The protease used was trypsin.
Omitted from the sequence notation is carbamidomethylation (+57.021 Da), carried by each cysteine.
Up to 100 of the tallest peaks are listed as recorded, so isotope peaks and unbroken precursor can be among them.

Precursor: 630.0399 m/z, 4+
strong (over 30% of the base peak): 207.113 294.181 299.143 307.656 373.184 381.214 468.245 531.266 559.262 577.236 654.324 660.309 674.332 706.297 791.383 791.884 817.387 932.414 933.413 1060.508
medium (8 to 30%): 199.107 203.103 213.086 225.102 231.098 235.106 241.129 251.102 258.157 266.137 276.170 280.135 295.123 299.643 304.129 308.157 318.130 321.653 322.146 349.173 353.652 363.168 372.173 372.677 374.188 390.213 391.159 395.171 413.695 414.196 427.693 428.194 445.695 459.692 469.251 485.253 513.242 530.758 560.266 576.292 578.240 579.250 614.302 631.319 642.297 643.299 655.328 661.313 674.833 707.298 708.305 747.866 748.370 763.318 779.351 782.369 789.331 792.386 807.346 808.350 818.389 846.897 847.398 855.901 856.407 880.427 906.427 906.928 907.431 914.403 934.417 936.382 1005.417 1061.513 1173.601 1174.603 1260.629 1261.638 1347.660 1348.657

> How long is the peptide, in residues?
The peptide is 20 residues long.

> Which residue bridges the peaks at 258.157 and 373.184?
The residue matching the gap of 115.027 is aspartate (D), residue mass 115.027.

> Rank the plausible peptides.
TRDWM[Oxidation]TESFSSLKDYWSSFK [high, 99%]

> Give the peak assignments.
294.18 [y2 +FK], 381.21 [y3 +S], 468.25 [y4 +S], 654.32 [y5 +W], 817.39 [y6 +Y], 932.41 [y7 +D], 1060.51 [y8 +K], 530.76 [y8^2], 1173.60 [y9 +L], 1260.63 [y10 +S], 1347.66 [y11 +S], 674.33 [y11^2], 747.87 [y12^2 +F], 791.38 [y13^2 +S], 855.90 [y14^2 +E], 906.43 [y15^2 +T], 258.16 [b2 +TR], 373.18 [b3 +D], 559.26 [b4 +W], 280.14 [b4^2], 706.30 [b5 +M[Oxidation]], 353.65 [b5^2], 807.35 [b6 +T], 936.38 [b7 +E], 276.17 [y2-H2O], 914.40 [y7-H2O], 846.90 [y14-H2O^2], 241.13 [b2-NH3], 642.30 [b5-CH4SO], 789.33 [b6-H2O], 395.17 [b6-H2O^2], 459.69 [b7-H2O^2], 1005.42 [b8-H2O], 577.24 [b9-NH3^2], 531.27 [a4], 779.35 [a6], 203.10 [internal TE-CO], 207.11 [internal SF-CO], 213.09 [internal TE-H2O], 231.10 [internal TE], 235.11 [internal SF], 318.13 [internal TES], 374.19 [b3 isotope], 469.25 [y4 isotope], 560.27 [b4 isotope], 643.30 [b5-CH4SO isotope], 655.33 [y5 isotope], 674.83 [y11^2 isotope], 707.30 [b5 isotope], 708.31 [b5 2nd isotope], 748.37 [y12^2 isotope], 791.88 [y13^2 isotope], 792.39 [y13^2 2nd isotope], 808.35 [b6 isotope], 818.39 [y6 isotope], 847.40 [y14-H2O^2 isotope], 856.41 [y14^2 isotope], 906.93 [y15^2 isotope], 907.43 [y15^2 2nd isotope], 933.41 [y7 isotope], 934.42 [y7 2nd isotope], 1061.51 [y8 isotope], 1174.60 [y9 isotope], 1261.64 [y10 isotope], 1348.66 [y11 isotope]

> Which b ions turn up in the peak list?
b2, b3, b4, b5, b6 and b7.

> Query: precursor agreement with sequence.
Calculated m/z 630.0402 implies an error of -0.5 ppm.

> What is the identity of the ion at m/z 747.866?
Peak at m/z 747.866, assigned y12^2: the last 12 residues (FSSLKDYWSSFK), charge 2+.

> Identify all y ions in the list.
y2, y3, y4, y5, y6, y7, y8, y9, y10, y11, y12, y13, y14 and y15.